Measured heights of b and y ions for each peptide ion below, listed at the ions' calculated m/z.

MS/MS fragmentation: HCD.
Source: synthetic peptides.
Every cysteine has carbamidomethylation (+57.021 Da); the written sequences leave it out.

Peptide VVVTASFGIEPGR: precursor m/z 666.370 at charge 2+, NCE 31
1034.526(100) = y10
199.144(92) = b2
862.442(89) = y8
1133.595(67) = y11
628.341(64) = y6
933.479(61) = y9
329.193(57) = y3
775.410(44) = y7
458.236(26) = y4
298.213(14) = b3
571.320(12) = y5
399.260(8) = b4
175.119(7) = y1
388.208(2) = y7 2+
470.297(2) = b5
232.140(2) = y2
1232.663(1) = y12

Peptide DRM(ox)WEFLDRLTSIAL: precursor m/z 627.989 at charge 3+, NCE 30
840.414(100) = b13 2+
875.933(95) = b14 2+
783.872(90) = b12 2+
132.102(84) = y1
203.139(64) = y2
740.356(10) = b11 2+
734.293(6) = b5
633.290(5) = b9 2+
1109.472(4) = b8
888.515(3) = y8
689.832(3) = b10 2+
605.250(2) = b4
881.361(2) = b6
367.650(2) = b5 2+
303.129(2) = b4 2+
441.184(2) = b6 2+
272.135(2) = b2
1001.599(2) = y9
316.223(1) = y3

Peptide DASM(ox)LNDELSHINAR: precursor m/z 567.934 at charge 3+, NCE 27
641.331(100) = y11 2+
584.789(65) = y10 2+
758.365(57) = y13 2+
714.849(32) = y12 2+
187.071(21) = b2
697.374(16) = y6
527.767(15) = y9 2+
610.342(10) = y5
473.283(10) = y4
360.199(9) = y3
274.103(8) = b3
470.254(7) = y8 2+
810.458(7) = y7
349.191(5) = y6 2+
305.675(5) = y5 2+
1054.528(5) = y9
939.501(5) = y8
1168.571(5) = y10
405.733(4) = y7 2+
421.139(4) = b4
1281.655(1) = y11
175.119(1) = y1

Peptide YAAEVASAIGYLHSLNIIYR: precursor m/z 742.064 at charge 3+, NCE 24
845.967(100) = y15 2+
995.541(76) = y18 2+
895.502(54) = y16 2+
235.108(49) = b2
810.449(44) = y14 2+
960.023(33) = y17 2+
306.145(23) = b3
435.187(18) = b4
1031.060(16) = y19 2+
731.414(14) = y12 2+
534.256(13) = b5
766.933(13) = y13 2+
674.872(11) = y11 2+
878.509(9) = y7
1015.568(7) = y8
1348.737(6) = y11
605.293(5) = b6
1128.652(5) = y9
175.119(4) = y1
508.288(3) = y8 2+

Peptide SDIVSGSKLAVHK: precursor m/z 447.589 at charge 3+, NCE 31
513.309(100) = y10 2+
463.775(86) = y9 2+
569.851(58) = y11 2+
203.066(36) = b2
147.113(30) = y1
926.542(27) = y9
627.364(18) = y12 2+
316.150(18) = b3
284.172(16) = y2
420.259(16) = y8 2+
839.510(9) = y8
454.277(9) = y4
567.361(9) = y5
1025.610(4) = y10
391.748(3) = y7 2+
415.219(2) = b4

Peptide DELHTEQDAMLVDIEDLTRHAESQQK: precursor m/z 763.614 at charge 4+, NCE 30
835.411(100) = y14 2+
884.945(88) = y15 2+
941.487(49) = y16 2+
1039.433(47) = b9
1170.473(35) = b10
777.897(28) = y13 2+
721.355(23) = y12 2+
520.220(19) = b9 2+
1007.007(19) = y17 2+
968.396(16) = b8
484.701(16) = b8 2+
599.320(9) = y10 2+
1283.557(9) = b11
656.834(8) = y11 2+
827.401(8) = y7
490.262(8) = y4
590.299(7) = y15 3+
627.994(7) = y16 3+
585.740(6) = b10 2+
725.310(6) = b6
495.220(5) = b4
245.077(3) = b2
147.113(3) = y1
642.282(3) = b11 2+
1042.526(2) = y18 2+
557.276(2) = y14 3+
1084.549(2) = y9
690.342(2) = y6
518.934(2) = y13 3+
427.188(2) = b7 2+
619.305(2) = y5
853.369(2) = b7
1100.039(2) = y19 2+
596.267(2) = b5
275.171(2) = y2

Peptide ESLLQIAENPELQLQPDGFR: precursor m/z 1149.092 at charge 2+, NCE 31
591.289(100) = y5
1299.669(98) = y11
379.209(65) = y3
1413.712(39) = y12
1613.792(37) = y14
330.166(37) = b3
960.490(27) = y8
719.347(26) = y6
1726.876(25) = y15
1542.755(24) = y13
443.250(23) = b4
832.431(20) = y7
571.309(19) = b5
175.119(15) = y1
755.430(13) = b7

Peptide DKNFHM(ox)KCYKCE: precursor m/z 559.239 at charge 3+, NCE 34
716.794(100) = y10 2+
684.813(77) = b10 2+
308.091(66) = y2
148.060(40) = y1
586.238(29) = y8 2+
517.709(28) = y7 2+
244.129(25) = b2
759.280(24) = y5
659.773(20) = y9 2+
599.249(16) = y4
642.299(16) = b5
887.375(15) = y6
436.186(10) = y3
505.241(9) = b4
459.219(8) = b7 2+

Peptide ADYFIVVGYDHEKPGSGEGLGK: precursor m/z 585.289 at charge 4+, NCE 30
815.397(100) = y16 2+
765.863(83) = y15 2+
864.931(52) = y17 2+
865.445(46) = b8
801.410(25) = y9
350.135(17) = b3
543.934(15) = y16 3+
598.307(14) = y12 2+
737.352(10) = y14 2+
576.957(9) = y17 3+
497.203(9) = b4
929.505(9) = y10
204.134(8) = y2
401.209(8) = y9 2+
374.240(7) = y4
655.820(6) = y13 2+
510.911(5) = y15 3+
187.071(4) = b2
704.357(3) = y8
1058.548(3) = y11
610.287(3) = b5
560.304(3) = y6
399.207(2) = y12 3+
147.113(2) = y1
647.336(2) = y7
709.356(2) = b6
465.256(2) = y10 2+
317.218(2) = y3
491.904(1) = y14 3+
1195.607(1) = y12
437.549(1) = y13 3+
529.777(1) = y11 2+
1076.539(1) = y20 2+
1310.634(1) = y13
503.282(1) = y5

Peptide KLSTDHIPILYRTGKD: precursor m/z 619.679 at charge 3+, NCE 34
1062.594(100) = y9
682.352(93) = b6
852.457(70) = y7
531.801(55) = y9 2+
341.680(53) = b6 2+
795.436(33) = b7
545.293(32) = b5
262.140(31) = y2
739.373(31) = y6
965.541(23) = y8
719.414(18) = b12 2+
134.045(17) = y1
808.426(8) = y14 2+
398.222(7) = b7 2+
446.748(6) = b8 2+
242.186(5) = b2
798.449(5) = b14 2+
864.968(4) = y15 2+
483.274(4) = y8 2+
426.732(3) = y7 2+
329.218(3) = b3
420.209(3) = y4
588.343(3) = y10 2+
503.290(3) = b9 2+

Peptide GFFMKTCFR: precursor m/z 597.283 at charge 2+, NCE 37
175.119(100) = y1
711.361(60) = y5
842.401(60) = y6
583.266(54) = y4
989.470(30) = y7
205.097(20) = b2
356.184(14) = y5 2+
712.349(13) = b6
482.218(12) = y3
352.166(11) = b3
495.238(5) = y7 2+

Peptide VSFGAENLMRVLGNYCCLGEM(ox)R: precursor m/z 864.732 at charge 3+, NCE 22
602.811(100) = b11 2+
1130.010(94) = y19 2+
1275.491(83) = y10
553.277(79) = b10 2+
508.218(74) = y4
1065.981(69) = y17 2+
941.364(66) = y7
1203.545(57) = y20 2+
826.417(53) = b15 2+
1001.460(50) = y16 2+
659.353(49) = b12 2+
887.896(48) = y14 2+
822.376(44) = y13 2+
1101.500(42) = y18 2+
187.108(39) = b2
781.333(37) = y6
1247.061(36) = y21 2+
944.438(34) = y15 2+
744.885(31) = b14 2+
471.186(30) = y7 2+
621.302(29) = y5
552.717(29) = y8 2+
694.791(29) = y11 2+
1317.698(28) = b12
687.864(22) = b13 2+
818.404(22) = b8
906.432(21) = b16 2+
1374.720(21) = b13
175.119(20) = y1
1104.427(20) = y8
609.739(19) = y9 2+
322.154(18) = y2
1042.989(18) = b18 2+
451.197(17) = y3
462.235(16) = b5
391.198(11) = b4
591.277(10) = b6